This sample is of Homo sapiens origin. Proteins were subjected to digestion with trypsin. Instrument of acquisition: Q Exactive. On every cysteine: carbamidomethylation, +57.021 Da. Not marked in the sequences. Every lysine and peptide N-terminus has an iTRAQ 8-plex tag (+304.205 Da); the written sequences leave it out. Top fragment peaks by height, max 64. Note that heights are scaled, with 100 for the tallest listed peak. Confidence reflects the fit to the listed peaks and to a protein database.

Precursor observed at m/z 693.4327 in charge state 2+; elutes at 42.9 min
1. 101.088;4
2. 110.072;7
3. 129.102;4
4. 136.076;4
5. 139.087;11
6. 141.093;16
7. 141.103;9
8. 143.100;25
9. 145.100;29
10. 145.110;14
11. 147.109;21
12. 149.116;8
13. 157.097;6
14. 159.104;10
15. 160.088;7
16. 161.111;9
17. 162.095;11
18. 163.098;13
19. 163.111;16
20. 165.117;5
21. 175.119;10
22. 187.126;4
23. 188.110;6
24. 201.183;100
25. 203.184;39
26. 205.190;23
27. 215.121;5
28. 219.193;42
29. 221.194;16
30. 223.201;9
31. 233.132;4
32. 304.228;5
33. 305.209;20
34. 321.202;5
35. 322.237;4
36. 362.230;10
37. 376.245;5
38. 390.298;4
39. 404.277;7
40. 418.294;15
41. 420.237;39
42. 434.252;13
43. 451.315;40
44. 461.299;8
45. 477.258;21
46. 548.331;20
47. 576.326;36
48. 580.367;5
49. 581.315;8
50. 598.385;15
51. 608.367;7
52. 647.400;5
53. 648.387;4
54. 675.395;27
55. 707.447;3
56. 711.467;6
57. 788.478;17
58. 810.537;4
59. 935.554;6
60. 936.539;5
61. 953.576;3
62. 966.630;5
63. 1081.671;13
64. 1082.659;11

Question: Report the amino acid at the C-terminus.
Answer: Lysine, written K.

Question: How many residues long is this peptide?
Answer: Peptide length = 7 residues.

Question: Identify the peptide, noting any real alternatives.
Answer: DGVVLFK (prob. 99%)

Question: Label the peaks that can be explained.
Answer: [(451.315, "y1"), (598.385, "y2"), (711.467, "y3"), (810.537, "y4"), (966.630, "y6"), (420.237, "b1"), (477.258, "b2"), (576.326, "b3"), (675.395, "b4"), (788.478, "b5"), (935.554, "b6"), (548.331, "a3"), (647.400, "a4"), (305.209, "whole tag")]

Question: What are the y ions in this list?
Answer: y1, y2, y3, y4 and y6.

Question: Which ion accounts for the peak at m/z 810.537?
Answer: m/z 810.537 is due to y4, that is, the last 4 residues (VLFK), charge 1+.

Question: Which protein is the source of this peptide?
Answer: Protein disulfide-isomerase (P4HB, P07237), residues 201 to 207.